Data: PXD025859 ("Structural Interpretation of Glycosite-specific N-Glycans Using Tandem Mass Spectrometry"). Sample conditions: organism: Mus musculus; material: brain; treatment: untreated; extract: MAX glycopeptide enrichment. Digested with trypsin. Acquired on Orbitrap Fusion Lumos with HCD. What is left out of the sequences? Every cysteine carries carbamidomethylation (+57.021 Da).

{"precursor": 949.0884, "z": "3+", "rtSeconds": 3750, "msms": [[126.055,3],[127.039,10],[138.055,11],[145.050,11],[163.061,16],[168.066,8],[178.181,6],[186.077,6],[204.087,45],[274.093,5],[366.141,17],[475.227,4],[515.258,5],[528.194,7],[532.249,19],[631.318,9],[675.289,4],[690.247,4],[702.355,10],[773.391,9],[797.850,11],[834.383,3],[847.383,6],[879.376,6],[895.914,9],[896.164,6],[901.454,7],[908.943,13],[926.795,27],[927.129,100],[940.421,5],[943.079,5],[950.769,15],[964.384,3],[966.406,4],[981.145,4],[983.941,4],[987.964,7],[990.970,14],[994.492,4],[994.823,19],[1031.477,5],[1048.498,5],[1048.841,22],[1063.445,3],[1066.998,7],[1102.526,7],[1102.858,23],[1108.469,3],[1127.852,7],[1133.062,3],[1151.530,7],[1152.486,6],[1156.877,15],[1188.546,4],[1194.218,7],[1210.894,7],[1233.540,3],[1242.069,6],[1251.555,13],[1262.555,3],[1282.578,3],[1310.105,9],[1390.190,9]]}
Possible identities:
* LYDEETQSWVSSSACGGSGAAAVGDQGR	0.90
Modified residues: only the fixed ones
Calculated mass: 2844.2257 Da
Precursor error: +6.2 ppm
Share of listed intensity explained: 20%
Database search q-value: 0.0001
Source protein: HECT domain E3 ubiquitin protein ligase 4 (Hectd4, E9Q2E4)
Location: 3223-3250
Species: Mus musculus
Measured neutral mass: 2844.243 Da
Residues the ladder does not order: L1-Q7, S11-A14, G16-S18, G19-A20, D25-R28
Matched peaks: 475.227: y4; 532.249: y5; 631.318: y6; 702.355: y7; 773.391: y8; 797.850: y18²⁺; 847.383: y19²⁺; 879.376: b7; 901.454: y10; 940.421: y20²⁺; 943.079: precursor-H2O³⁺; 966.406: b8; 983.941: y21²⁺; 1102.526: y13; 1152.486: b9; 1233.540: b10-H2O; 1251.555: b10; 1262.555: y14